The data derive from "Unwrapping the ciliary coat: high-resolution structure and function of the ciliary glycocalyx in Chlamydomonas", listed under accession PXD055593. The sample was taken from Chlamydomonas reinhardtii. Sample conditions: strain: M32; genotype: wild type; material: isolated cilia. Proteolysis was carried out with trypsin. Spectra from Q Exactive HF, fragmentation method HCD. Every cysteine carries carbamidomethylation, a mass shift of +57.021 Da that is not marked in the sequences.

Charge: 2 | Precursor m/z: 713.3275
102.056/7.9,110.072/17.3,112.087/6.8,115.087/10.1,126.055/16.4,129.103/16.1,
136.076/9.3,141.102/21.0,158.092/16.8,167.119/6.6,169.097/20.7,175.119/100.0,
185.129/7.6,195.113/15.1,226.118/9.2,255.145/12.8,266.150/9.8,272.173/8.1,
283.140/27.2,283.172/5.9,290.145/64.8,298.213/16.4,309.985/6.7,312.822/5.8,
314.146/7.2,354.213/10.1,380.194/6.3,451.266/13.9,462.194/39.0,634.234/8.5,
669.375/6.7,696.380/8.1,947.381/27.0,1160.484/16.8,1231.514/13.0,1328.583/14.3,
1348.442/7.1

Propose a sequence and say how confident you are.
PPAGGVGGGAAGDGDDR
Est. probability: 0.99
Close rivals: none close

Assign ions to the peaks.
175.119: y1+ | 290.145: y2+ | 462.194: y4+ | 947.381: y11+ | 1160.484: y14+ | 1328.583: y16+ | 195.113: b2+ | 266.150: b3+ | 380.194: b5+ | 158.092: y1-NH3+ | 167.119: a2+ | 141.102: internal-PA-CO | 169.097: internal-PA | 226.118: internal-PAG | 283.140: internal-PAGG | 112.087: Imm-R-NH3